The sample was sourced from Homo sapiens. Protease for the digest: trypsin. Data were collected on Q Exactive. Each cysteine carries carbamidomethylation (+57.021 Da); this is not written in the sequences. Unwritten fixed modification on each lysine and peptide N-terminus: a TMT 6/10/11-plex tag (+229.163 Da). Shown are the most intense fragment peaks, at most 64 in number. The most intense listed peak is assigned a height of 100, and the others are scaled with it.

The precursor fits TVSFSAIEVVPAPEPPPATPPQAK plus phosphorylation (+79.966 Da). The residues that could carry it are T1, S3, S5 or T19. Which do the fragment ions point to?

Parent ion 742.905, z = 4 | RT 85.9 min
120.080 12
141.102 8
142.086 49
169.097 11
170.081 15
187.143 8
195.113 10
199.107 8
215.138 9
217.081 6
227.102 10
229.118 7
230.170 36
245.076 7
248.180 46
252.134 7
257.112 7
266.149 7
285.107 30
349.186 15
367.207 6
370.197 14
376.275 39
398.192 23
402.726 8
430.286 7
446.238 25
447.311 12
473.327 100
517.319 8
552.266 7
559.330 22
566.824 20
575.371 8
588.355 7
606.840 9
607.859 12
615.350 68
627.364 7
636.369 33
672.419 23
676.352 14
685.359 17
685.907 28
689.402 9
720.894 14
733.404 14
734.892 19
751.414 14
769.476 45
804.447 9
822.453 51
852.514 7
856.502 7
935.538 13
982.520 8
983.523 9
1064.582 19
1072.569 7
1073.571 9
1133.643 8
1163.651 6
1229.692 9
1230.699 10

Take b5 at 751.414, b6 at 822.453 and b8 at 1064.582: this evidence fits T19 and not S5. Putting the modification on T19 matches b5 at 751.414, b6 at 822.453 and b8 at 1064.582; putting it on S3 does not. The site that agrees with b5 at 751.414, b6 at 822.453 and b8 at 1064.582 is T19 and not T1. The modification is placed on T19, which gives TVSFSAIEVVPAPEPPPAT(+79.97)PPQAK.

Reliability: confident
Fragment ions:
| m/z | ion |
|---|---|
| 120.080 | Imm-F |
| 230.170 | intact tag |
| 266.149 | int. PAP |
| 376.275 | y1 |
| 430.286 | b2 |
| 447.311 | y2 |
| 517.319 | b3 |
| 559.330 | y9-H3PO4 2+ |
| 575.371 | y3 |
| 607.859 | y10-H3PO4 2+ |
| 672.419 | y4 |
| 733.404 | b5-H2O |
| 751.414 | b5 |
| 769.476 | y5 |
| 804.447 | b6-H2O |
| 822.453 | b6 |
| 852.514 | y6-H3PO4 |
| 935.538 | b7 |
| 1064.582 | b8 |
| 1163.651 | b9 |